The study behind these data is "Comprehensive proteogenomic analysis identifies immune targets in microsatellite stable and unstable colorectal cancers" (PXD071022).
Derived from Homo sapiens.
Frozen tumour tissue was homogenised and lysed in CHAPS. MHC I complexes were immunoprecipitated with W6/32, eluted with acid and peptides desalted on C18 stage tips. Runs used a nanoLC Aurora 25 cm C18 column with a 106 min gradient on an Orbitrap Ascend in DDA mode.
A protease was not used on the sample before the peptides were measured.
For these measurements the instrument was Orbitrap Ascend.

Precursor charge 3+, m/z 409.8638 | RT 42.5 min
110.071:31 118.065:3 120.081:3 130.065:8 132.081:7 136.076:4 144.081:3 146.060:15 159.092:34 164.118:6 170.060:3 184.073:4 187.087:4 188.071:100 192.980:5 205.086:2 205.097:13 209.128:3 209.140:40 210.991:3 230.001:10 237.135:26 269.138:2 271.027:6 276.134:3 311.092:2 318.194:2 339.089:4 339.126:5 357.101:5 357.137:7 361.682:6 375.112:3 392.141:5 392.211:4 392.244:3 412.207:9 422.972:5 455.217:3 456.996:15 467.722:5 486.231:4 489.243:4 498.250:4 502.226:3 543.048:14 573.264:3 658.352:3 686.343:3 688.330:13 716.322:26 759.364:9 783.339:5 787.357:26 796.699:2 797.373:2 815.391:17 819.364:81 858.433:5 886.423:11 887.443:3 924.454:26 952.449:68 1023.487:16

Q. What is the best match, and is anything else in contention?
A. {"HVVDRDTEAW": "99%"}

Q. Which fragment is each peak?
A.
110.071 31 immonium H
118.065 3 unassigned
120.081 3 unassigned
130.065 8 unassigned
132.081 7 unassigned
136.076 4 unassigned
144.081 3 unassigned
146.060 15 unassigned
159.092 34 immonium W
164.118 6 unassigned
170.060 3 unassigned
184.073 4 unassigned
187.087 4 y1-H2O
188.071 100 unassigned
192.980 5 unassigned
205.086 2 unassigned
205.097 13 y1
209.128 3 unassigned
209.140 40 a2
210.991 3 unassigned
230.001 10 unassigned
237.135 26 b2
269.138 2 unassigned
271.027 6 unassigned
276.134 3 y2
311.092 2 unassigned
318.194 2 b3-H2O
339.089 4 unassigned
339.126 5 unassigned
357.101 5 unassigned
357.137 7 unassigned
361.682 6 b6++
375.112 3 unassigned
392.141 5 unassigned
392.211 4 unassigned
392.244 3 unassigned
412.207 9 b7++
422.972 5 unassigned
455.217 3 unassigned
456.996 15 unassigned
467.722 5 b8-H2O++
486.231 4 VDRD internal
489.243 4 unassigned
498.250 4 unassigned
502.226 3 RDTE internal
543.048 14 unassigned
573.264 3 unassigned
658.352 3 unassigned
686.343 3 unassigned
688.330 13 unassigned
716.322 26 unassigned
759.364 9 unassigned
783.339 5 unassigned
787.357 26 unassigned
796.699 2 unassigned
797.373 2 unassigned
815.391 17 unassigned
819.364 81 unassigned
858.433 5 unassigned
886.423 11 unassigned
887.443 3 unassigned
924.454 26 a8
952.449 68 b8
1023.487 16 b9

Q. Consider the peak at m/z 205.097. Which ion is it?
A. What appears at m/z 205.097 is y1, namely the last residue (W), charge 1+.

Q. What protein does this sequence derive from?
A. Endonuclease V (ENDOV, Q8N8Q3), residues 27 to 36.

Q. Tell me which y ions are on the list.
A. y1 and y2.

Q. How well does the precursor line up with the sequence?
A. The expected m/z is 409.8633, making the error +1.3 ppm.